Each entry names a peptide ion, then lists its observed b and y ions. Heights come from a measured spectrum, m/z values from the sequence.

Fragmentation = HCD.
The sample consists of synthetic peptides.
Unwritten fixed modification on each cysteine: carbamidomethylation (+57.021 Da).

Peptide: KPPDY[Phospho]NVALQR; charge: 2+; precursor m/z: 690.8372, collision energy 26
175.119 4 y1
226.155 21 b2
303.178 2 y2
416.262 3 y3
438.235 3 b4
487.299 3 y4
578.263 26 y9^2
626.790 100 y10^2
894.376 1 b7
943.440 6 y7
965.413 2 b8
1058.467 4 y8
1078.497 2 b9
1155.519 34 y9
1206.555 2 b10
1252.572 3 y10

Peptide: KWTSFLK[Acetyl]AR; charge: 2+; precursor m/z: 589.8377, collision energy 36
175.119 9 y1
246.156 3 y2
315.182 8 b2
416.262 6 y3
529.346 10 y4
676.414 12 y5
763.446 35 y6
864.494 100 y7
1050.573 55 y8

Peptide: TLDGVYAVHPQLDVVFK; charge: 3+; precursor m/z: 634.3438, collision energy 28
147.113 5 y1
215.139 31 b2
294.181 15 y2
330.166 8 b3
387.187 3 b4
393.250 3 y3
473.274 2 y8^2
486.256 1 b5
492.318 6 y4
541.803 8 y9^2
591.338 2 y10^2
607.345 1 y5
626.856 8 y11^2
708.388 37 y12^2
757.922 6 y13^2
786.433 27 y14^2
843.946 100 y15^2
848.488 1 y7
900.488 4 y16^2
945.540 30 y8
1082.599 13 y9
1181.668 4 y10
1252.705 2 y11
1415.768 1 y12

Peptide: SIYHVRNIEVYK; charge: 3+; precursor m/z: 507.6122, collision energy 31
147.113 20 y1
201.123 11 b2
310.176 29 y2
409.245 6 y3
461.261 4 y7^2
492.275 4 b8^2
501.246 2 b4
510.795 13 y8^2
538.287 2 y4
556.796 23 b9^2
579.325 28 y9^2
606.330 6 b10^2
660.857 100 y10^2
717.399 4 y11^2
983.542 5 b8
1020.584 4 y8
1112.585 7 b9
1211.653 3 b10

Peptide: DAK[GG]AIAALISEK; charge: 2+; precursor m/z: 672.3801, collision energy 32
147.113 13 y1
187.071 3 b2
276.155 7 y2
363.187 43 y3
429.209 62 b3
476.271 22 y4
500.246 25 b4
579.348 34 y10^2
589.356 12 y5
613.330 13 b5
614.867 3 y11^2
660.393 27 y6
684.367 5 b6
731.430 61 y7
755.405 6 b7
844.514 66 y8
868.489 8 b8
915.551 100 y9
981.573 2 b9
1157.689 4 y10

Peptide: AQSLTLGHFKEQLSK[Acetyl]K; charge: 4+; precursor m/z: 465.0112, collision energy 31
147.113 11 y1
200.103 24 b2
287.135 2 b3
317.218 12 y2
396.224 8 y9^3
404.250 22 y3
415.231 10 y10^3
451.769 5 y7^2
452.926 9 y11^3
486.609 21 y12^3
517.334 13 y4
524.303 7 y13^3
525.303 14 y8^2
553.314 10 y14^3
593.833 29 y9^2
622.343 78 y10^2
645.393 8 y5
678.885 39 y11^2
729.409 100 y12^2
774.436 16 y6
785.951 6 y13^2
829.467 3 y14^2
902.531 15 y7
1049.599 18 y8
1243.679 1 y10

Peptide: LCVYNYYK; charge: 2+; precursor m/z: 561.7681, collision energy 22
147.113 5 y1
274.122 72 b2
310.176 5 y2
373.190 14 b3
473.239 3 y3
505.226 30 y7^2
536.254 1 b4
587.282 7 y4
750.346 43 y5
813.360 2 b6
849.414 100 y6
1009.445 24 y7

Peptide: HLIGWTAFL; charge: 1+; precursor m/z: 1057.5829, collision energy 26
251.150 34 b2
279.170 3 y2
364.234 35 b3
421.256 16 b4
451.255 5 y4
607.335 53 b5
637.334 3 y5
694.356 3 y6
708.383 39 b6
779.420 75 b7
807.440 27 y7
920.524 5 y8
926.488 100 b8